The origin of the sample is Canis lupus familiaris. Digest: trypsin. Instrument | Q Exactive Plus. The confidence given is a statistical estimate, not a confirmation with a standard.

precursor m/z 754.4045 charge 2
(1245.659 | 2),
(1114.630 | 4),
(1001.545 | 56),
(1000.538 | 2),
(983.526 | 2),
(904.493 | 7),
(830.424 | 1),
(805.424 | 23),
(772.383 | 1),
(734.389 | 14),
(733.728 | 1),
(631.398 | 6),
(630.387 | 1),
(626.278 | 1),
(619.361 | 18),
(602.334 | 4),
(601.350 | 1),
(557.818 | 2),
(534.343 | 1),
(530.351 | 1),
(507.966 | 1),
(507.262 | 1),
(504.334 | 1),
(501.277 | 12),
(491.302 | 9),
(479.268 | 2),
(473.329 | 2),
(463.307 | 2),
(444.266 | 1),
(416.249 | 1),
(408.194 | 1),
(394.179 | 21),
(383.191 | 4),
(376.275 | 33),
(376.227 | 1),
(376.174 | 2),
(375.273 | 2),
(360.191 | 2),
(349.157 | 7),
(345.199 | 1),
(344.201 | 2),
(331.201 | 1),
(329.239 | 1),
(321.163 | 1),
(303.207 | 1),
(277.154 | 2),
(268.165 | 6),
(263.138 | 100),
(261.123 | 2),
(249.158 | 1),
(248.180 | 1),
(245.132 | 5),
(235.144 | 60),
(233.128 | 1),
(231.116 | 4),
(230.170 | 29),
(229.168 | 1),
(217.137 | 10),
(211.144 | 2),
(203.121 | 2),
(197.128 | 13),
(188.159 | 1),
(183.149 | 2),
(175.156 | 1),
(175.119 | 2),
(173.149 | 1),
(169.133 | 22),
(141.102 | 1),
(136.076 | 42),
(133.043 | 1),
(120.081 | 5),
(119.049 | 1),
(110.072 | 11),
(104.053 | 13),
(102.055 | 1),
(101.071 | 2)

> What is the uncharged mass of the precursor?
In daltons, 1506.794, from (m/z − 1.00728) × 2.

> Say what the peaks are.
Q immonium: 101.071
M immonium: 104.053
Y immonium: 136.076
internal-PV-CO: 169.133
internal-LP-CO: 183.149
internal-PV: 197.128
internal-VM-CO: 203.121
internal-LP: 211.144
internal-ML-CO: 217.137
tag ion: 230.170
internal-VM: 231.116
a2: 235.144
internal-ML: 245.132
b2: 263.138
internal-PVA: 268.165
internal-VML: 344.201
y1: 376.275
internal-PVAD: 383.191
b3: 394.179
a4: 479.268
y2: 491.302
y7++: 501.277
b4: 507.262
y8++: 557.818
y3-H2O: 601.350
y3-NH3: 602.334
y3: 619.361
internal-PVADQD: 626.278
y4: 734.389
y5: 805.424
y6: 904.493
y7-H2O: 983.526
y7: 1001.545
y8: 1114.630
y9: 1245.659

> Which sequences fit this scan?
YVMLPVADQDK[TMT6plex] [99%]